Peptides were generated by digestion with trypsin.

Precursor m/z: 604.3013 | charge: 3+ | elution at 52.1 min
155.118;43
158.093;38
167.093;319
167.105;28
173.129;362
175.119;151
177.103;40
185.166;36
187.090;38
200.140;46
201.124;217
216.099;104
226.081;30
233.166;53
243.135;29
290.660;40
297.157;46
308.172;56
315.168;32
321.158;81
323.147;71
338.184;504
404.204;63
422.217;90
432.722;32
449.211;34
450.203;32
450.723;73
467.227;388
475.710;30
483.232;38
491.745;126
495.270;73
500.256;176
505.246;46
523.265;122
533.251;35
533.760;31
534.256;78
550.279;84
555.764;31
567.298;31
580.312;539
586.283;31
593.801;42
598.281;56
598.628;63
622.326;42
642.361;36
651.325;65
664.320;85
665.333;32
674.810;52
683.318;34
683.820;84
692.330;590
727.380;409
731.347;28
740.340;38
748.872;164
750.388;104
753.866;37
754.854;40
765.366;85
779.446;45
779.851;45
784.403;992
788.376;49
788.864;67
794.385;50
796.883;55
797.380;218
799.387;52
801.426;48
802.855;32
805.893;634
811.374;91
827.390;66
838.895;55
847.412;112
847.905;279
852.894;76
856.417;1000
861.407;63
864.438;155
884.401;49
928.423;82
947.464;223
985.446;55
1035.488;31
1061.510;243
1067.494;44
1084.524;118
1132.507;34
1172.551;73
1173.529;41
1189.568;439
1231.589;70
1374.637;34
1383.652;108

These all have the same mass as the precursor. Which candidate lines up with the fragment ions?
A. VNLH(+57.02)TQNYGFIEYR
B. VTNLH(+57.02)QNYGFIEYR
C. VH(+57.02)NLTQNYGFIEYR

B, namely VTNLH(+57.02)QNYGFIEYR. Matched b and y ions stand at 18 for A, 22 for B and 17 for C.

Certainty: very likely
Fragment matches: y1 175.119; y2 338.184; y3 467.227; y4 580.312; y4^2+ 290.660; y5 727.380; y6 784.403; y7 947.464; y8 1061.510; y9 1189.568; y10 1383.652; y10^2+ 692.330; y11^2+ 748.872; y12^2+ 805.893; y13^2+ 856.417; b2 201.124; b3 315.168; b6 750.388; b7 864.438; b7^2+ 432.722; b9 1084.524; b10 1231.589; y1-NH3 158.093; y2-NH3 321.158; y3-H2O 449.211; y3-NH3 450.203; y9-NH3 1172.551; y9-H2O^2+ 586.283; y10-H2O^2+ 683.318; y10-NH3^2+ 683.820; y12-H2O^2+ 796.883; y12-NH3^2+ 797.380; y13-NH3^2+ 847.905; b3-H2O 297.157; b7-NH3 847.412; b8-H2O^2+ 505.246; b9-NH3 1067.494; b9-H2O^2+ 533.760; b9-NH3^2+ 534.256; a2 173.129; prec-NH3^3+ 598.628; internal-TN 216.099; internal-IE 243.135; internal-LH(+57.02) 308.172; internal-H(+57.02)Q 323.147; internal-NLH(+57.02) 422.217; internal-TNLH(+57.02) 523.265; internal-NLH(+57.02)Q 550.279